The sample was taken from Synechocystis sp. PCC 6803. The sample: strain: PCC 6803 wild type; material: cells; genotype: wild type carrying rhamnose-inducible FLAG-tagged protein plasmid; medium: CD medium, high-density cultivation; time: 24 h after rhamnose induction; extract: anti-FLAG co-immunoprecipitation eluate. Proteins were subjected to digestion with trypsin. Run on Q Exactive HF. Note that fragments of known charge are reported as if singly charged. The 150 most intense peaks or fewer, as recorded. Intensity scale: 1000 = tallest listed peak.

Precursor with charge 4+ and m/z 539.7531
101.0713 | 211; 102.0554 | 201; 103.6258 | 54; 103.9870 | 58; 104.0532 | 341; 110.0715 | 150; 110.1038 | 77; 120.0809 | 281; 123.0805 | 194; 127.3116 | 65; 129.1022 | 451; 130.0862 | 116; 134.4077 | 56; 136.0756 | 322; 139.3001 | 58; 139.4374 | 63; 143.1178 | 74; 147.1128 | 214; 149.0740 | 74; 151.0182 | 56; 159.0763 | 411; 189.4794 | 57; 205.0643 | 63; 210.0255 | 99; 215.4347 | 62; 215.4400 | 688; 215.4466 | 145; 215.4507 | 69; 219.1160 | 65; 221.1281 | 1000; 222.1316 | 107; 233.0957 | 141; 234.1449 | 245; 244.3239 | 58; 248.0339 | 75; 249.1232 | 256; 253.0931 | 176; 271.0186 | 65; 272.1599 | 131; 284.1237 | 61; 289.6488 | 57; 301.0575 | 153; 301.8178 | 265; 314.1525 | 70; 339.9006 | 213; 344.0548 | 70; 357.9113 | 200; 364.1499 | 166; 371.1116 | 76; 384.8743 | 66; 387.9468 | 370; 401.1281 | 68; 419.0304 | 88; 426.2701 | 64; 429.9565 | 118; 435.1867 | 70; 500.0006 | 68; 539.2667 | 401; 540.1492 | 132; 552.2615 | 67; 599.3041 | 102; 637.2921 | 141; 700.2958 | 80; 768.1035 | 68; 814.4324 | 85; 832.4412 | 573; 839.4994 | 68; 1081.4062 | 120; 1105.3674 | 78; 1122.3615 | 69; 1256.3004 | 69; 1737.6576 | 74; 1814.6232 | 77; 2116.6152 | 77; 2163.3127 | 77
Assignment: TFDAPEGMVTM(ox)QPNHHISK
Match confidence: 50%
Alternatives: TFDAPEGM(ox)VTMQPNHHISK - 40%
From protein: Negative aliphatic amidase regulator (amiC, P74390)
Position in protein: 372-390
Taxon: Synechocystis sp.
Precursor neutral mass: 2154.983 Da
What each peak is for the first candidate:
Q immonium 101.0713
E immonium 102.0554
M immonium 104.0532
H immonium 110.0715
F immonium 120.0809
y1-H2O 129.1022
y1-NH3 130.0862
y1 147.1128
a2 221.1281
a2 13C 222.1316
y2 234.1449
b2 249.1232
internal DAP 284.1237
b3 364.1499
b4 435.1867
internal PNHHI 599.3041
b7-H2O 700.2958
y7-H2O 814.4324
y7 832.4412